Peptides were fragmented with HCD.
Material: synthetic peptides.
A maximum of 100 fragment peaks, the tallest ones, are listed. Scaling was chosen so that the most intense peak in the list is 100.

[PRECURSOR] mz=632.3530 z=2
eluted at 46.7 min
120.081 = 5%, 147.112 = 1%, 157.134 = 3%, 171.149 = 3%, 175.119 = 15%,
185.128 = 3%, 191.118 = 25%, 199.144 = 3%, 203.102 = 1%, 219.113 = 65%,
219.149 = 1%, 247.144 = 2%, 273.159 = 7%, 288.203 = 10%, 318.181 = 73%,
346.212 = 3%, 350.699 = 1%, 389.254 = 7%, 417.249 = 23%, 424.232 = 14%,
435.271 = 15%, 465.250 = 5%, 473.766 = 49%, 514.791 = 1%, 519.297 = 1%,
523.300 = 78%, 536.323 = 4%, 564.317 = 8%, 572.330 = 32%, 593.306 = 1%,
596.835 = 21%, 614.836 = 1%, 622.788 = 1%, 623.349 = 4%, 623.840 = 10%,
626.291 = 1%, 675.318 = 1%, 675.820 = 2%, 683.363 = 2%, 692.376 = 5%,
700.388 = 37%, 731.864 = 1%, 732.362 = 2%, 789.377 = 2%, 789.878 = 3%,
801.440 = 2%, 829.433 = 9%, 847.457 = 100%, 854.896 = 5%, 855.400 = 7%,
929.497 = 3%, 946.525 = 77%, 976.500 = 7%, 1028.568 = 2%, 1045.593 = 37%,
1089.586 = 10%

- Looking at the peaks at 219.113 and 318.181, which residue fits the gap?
  The interval measures 99.068 and matches valine (V), residue mass 99.068.

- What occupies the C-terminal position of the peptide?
  Arginine (R)

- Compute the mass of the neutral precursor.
  M = (m/z − 1.00728) × 2 = 1262.691 Da.

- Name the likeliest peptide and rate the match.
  {"AFVVFQHFIR": "99%"}

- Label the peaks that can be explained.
  120.081 = immonium F; 171.149 = int. VV-CO; 175.119 = y1; 191.118 = a2; 199.144 = int. VV; 219.113 = b2; 219.149 = int. FV-CO; 247.144 = int. FV; 288.203 = y2; 318.181 = b3; 346.212 = int. FVV; 350.699 = y5^2+; 389.254 = a4; 417.249 = b4; 424.232 = y6^2+; 435.271 = y3; 465.250 = y7-NH3^2+; 473.766 = y7^2+; 514.791 = y8-NH3^2+; 523.300 = y8^2+; 536.323 = a5; 564.317 = b5; 572.330 = y4; 596.835 = y9^2+; 623.349 = precursor-H2O^2+; 623.840 = precursor-NH3^2+; 683.363 = y5-NH3; 692.376 = b6; 700.388 = y5; 801.440 = a7; 829.433 = b7; 847.457 = y6; 929.497 = y7-NH3; 946.525 = y7; 976.500 = b8; 1028.568 = y8-NH3; 1045.593 = y8; 1089.586 = b9

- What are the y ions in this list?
  y1, y2, y3, y4, y5, y6, y7, y8 and y9.

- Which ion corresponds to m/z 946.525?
  The peak at m/z 946.525 is the ion y7, which here means the last 7 residues (VFQHFIR), charge 1+.

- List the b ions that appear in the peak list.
  b2, b3, b4, b5, b6, b7, b8 and b9.